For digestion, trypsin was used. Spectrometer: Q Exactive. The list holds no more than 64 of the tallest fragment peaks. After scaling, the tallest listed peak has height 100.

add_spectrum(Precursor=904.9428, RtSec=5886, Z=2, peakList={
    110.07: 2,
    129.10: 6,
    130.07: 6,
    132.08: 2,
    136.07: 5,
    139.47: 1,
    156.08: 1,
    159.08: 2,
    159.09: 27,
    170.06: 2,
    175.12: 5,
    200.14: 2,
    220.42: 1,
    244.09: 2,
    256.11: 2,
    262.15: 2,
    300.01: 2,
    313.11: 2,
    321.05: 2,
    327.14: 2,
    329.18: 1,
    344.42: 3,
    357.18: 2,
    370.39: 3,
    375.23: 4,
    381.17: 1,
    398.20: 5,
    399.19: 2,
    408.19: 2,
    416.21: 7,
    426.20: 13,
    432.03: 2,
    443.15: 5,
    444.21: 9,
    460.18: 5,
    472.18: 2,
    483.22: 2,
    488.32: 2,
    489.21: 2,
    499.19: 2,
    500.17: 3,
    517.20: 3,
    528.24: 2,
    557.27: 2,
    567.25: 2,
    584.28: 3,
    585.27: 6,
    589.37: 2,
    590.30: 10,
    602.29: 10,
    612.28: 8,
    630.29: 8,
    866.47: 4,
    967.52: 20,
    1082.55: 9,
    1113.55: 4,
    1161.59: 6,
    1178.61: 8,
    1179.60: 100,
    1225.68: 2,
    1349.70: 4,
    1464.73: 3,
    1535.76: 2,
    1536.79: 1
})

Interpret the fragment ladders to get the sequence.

The neutral mass is 1807.871 Da for the 2+ precursor at m/z 904.9428.

Start at 19.018 (water plus a proton) and follow the y series from the C-terminus:
y1 175.12: +156.10 = R
y2 262.15: +87.03 = S
y3 375.23: +113.08 = L/I
y4 488.32: +113.09 = L/I
y5 589.37: +101.05 = T
y7 866.47: +277.10 = a mass that would fit N + Y
y8 967.52: +101.05 = T
y9 1082.55: +115.03 = a mass that would fit D
y10 1179.60: +97.05 = P
y12 1349.70: +170.10 = a mass that would fit A + V, or G + L/I
y13 1464.73: +115.03 = D
y14 1535.76: +71.03 = A
Last y ion to whole peptide (MH+): 273.12 = a mass that would fit S + W

The b series is read from the N-terminus and starts from a proton (1.007):
b? 460.18: +459.17 = an open gap
b? 517.20: +57.02 = G
b? 630.29: +113.09 = L/I

The steps fix {273.12}ADGLP{115.03}T{277.10}TLLSR, where a mass stands for residues that they leave open. Leu and Ile weigh the same, so both are written L.

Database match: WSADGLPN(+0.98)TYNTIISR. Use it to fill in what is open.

The gap of 273.12 is WS, calculated 273.111.
The gap of 115.03 is N(+0.98), calculated 115.027.
The gap of 277.10 is YN, calculated 277.106.
The whole peptide comes to 1807.874 Da, against 1807.871 measured.

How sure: 0.99
Fragment assignments: 175.12 is y1; 262.15 is y2; 375.23 is y3; 488.32 is y4; 589.37 is y5; 866.47 is y7; 967.52 is y8; 1082.55 is y9; 1179.60 is y10; 590.30 is y10²⁺; 1349.70 is y12; 1464.73 is y13; 1535.76 is y14; 460.18 is b4; 517.20 is b5; 630.29 is b6; 1161.59 is y10-H2O; 256.11 is b2-H2O; 327.14 is b3-H2O; 499.19 is b5-H2O; 612.28 is b6-H2O; 489.21 is a5; 602.29 is a6; 159.08 is internal SA; 244.09 is internal ADG; 329.18 is internal NTI; 136.07 is immonium Y; 159.09 is immonium W